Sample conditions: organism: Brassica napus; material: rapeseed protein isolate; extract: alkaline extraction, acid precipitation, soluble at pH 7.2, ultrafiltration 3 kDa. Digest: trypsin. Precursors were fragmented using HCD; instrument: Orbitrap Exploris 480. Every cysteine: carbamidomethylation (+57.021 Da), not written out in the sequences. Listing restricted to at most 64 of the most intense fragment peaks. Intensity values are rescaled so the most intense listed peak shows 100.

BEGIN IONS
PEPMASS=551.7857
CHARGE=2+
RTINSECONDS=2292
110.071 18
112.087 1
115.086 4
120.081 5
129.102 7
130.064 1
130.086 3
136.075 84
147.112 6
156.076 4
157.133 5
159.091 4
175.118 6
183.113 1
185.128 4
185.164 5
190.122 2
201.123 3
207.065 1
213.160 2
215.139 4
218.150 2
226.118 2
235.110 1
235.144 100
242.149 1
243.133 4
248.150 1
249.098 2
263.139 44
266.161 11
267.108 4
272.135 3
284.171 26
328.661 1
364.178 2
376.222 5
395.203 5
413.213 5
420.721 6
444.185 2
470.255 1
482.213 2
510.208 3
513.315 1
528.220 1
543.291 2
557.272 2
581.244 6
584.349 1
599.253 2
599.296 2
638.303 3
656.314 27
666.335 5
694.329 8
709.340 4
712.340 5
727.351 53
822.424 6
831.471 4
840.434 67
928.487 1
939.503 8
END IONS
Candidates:
  YVIAGWEHK: confident
Formula: C53H75N13O13; Precursor mass error: -3.5 ppm; Share of listed intensity explained: 86%; Bond coverage: 8 of 8; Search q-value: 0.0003; Measured neutral mass: 1101.557 Da; Residues the ladder does not order: none
Matched peaks:
* 235.144 = a2
* 136.075 = imm. Y
* 840.434 = y7
* 727.351 = y6
* 263.139 = b2
* 656.314 = y5
* 284.171 = y2
* 110.071 = imm. H
* 266.161 = y2-H2O
* 939.503 = y8
* 129.102 = y1-H2O
* 147.112 = y1
* 420.721 = y7++
* 822.424 = y7-H2O
* 413.213 = y3
* 157.133 = int(IA-CO)
* 376.222 = b3
* 185.164 = int(VI-CO)
* 395.203 = y3-H2O
* 185.128 = int(IA)
* 709.340 = y6-H2O
* 159.091 = imm. W
* 267.108 = int(EH)
* 130.086 = y1-NH3
* 510.208 = int(GWEH)
* 638.303 = y5-H2O
* 249.098 = int(EH-H2O)
* 599.296 = y4
* 444.185 = int(AGWE)
* 364.178 = y6++
* 213.160 = int(VI)
* 470.255 = y8++
* 242.149 = int(IAG)
* 328.661 = y5++